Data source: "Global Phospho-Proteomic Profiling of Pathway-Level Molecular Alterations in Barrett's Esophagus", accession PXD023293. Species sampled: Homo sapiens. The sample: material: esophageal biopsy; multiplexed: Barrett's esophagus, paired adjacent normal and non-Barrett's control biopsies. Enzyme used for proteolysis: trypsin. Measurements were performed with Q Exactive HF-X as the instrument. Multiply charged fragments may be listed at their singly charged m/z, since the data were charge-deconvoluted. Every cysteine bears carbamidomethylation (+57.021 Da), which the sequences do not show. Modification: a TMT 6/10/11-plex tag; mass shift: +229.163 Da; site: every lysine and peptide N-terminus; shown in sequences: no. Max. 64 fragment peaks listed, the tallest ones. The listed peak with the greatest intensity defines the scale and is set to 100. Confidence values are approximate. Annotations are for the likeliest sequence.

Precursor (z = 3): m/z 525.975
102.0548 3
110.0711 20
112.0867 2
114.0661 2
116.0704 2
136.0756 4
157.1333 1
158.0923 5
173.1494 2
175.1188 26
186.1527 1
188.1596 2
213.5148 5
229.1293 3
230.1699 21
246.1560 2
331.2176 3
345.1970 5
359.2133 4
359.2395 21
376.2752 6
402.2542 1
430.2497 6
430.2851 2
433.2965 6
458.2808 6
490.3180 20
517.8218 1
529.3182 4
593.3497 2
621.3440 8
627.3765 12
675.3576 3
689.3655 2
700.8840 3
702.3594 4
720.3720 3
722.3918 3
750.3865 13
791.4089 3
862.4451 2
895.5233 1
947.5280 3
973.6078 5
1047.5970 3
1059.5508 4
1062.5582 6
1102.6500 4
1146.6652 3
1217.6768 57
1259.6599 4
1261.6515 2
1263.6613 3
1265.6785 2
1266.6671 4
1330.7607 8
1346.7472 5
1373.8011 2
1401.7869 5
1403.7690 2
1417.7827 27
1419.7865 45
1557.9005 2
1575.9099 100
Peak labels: 175.1188: y1 +R | 246.1560: y2 +A | 359.2395: y3 +L | 1047.5970: y7 | 1146.6652: y8 +V | 359.2133: b1 +E | 430.2497: b2 +A | 529.3182: b3 +V | 973.6078: b5 +SK | 1102.6500: b6 +E | 1217.6768: b7 +D | 1330.7607: b8 +L | 1401.7869: b9 +A | 158.0923: y1-NH3 | 229.1293: y2-NH3 | 331.2176: a1 | 402.2542: a2 | 1373.8011: a9 | 1575.9099: prec | 689.3655: int SKED | 102.0548: immonium E | 112.0867: immonium R-NH3 | 230.1699: intact tag
Rank 1: EAVSKEDLAR
Probability: 99%
Mods: only the fixed ones
Elemental formula: C62[13C]8H120N16[15N]2O22
Theoretical neutral mass: 1574.9034 Da
Matched intensity: 54%